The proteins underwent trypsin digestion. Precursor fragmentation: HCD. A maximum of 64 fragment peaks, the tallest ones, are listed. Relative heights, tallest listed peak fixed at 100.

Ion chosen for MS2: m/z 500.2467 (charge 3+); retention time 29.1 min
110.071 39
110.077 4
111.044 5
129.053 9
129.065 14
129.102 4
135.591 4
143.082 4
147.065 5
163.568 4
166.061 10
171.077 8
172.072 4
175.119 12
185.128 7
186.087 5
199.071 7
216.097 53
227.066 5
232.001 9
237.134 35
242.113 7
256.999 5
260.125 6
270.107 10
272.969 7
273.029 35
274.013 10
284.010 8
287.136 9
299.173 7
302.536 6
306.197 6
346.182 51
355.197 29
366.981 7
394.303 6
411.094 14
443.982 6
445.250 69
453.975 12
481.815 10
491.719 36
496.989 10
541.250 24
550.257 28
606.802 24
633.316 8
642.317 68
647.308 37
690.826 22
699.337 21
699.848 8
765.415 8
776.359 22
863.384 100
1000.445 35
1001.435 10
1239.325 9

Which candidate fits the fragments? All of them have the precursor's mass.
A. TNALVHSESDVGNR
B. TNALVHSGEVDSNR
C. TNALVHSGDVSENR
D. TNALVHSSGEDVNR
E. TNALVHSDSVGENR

It is A, TNALVHSESDVGNR. Counting the matched b and y ions gives 13 for A, 10 for B, 10 for C, 10 for D and 10 for E.

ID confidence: 0.99
Peak assignments: {"y1 +R": 175.119, "y3 +GN": 346.182, "y4 +V": 445.250, "y6 +SD": 647.308, "y7 +E": 776.359, "y8 +S": 863.384, "y9 +H": 1000.445, "y10++ +V": 550.257, "y11++ +L": 606.802, "y12++ +A": 642.317, "y13++ +N": 699.337, "b2 +TN": 216.097, "b3 +A": 287.136, "y9-H2O++": 491.719, "y10-H2O++": 541.250, "y12-H2O++": 633.316, "y13-NH3++": 690.826, "b2-NH3": 199.071, "b3-NH3": 270.107, "int GN": 172.072, "int AL": 185.128, "int NA": 186.087, "int VH": 237.134, "int NAL": 299.173, "imm(H)": 110.071}